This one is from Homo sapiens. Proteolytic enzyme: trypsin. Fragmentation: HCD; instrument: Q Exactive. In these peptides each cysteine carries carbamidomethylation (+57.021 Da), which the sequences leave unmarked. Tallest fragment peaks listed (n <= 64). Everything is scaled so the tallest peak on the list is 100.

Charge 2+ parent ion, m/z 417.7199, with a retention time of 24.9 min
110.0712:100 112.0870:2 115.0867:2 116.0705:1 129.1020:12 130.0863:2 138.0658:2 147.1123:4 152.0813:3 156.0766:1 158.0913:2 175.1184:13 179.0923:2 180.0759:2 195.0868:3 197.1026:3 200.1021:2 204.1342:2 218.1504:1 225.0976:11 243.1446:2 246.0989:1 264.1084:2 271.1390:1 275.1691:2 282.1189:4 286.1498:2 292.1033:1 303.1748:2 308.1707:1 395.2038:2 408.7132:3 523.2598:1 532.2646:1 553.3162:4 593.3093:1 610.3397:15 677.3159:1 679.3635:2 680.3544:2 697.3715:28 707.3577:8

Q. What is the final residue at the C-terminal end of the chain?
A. That is arginine (R).

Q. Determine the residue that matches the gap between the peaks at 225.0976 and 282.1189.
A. Measured gap 57.0213 versus residue mass 57.0215: a match to glycine (G).

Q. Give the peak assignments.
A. y1 +R = 175.1184 | y2 +Q = 303.1748 | y4 +HL = 553.3162 | y5 +G = 610.3397 | y6 +S = 697.3715 | b2 +HS = 225.0976 | b3 +G = 282.1189 | b5 +HL = 532.2646 | y1-NH3 = 158.0913 | y2-NH3 = 286.1498 | y5-NH3 = 593.3093 | y6-H2O = 679.3635 | b3-H2O = 264.1084 | a2 = 197.1026 | precursor-H2O(2+) = 408.7132 | internal GH = 195.0868 | internal GHL = 308.1707 | internal SGHL = 395.2038 | Imm-H = 110.0712 | Imm-R-NH3 = 112.0870

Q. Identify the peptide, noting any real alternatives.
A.
#1 HSGHLQR | 0.99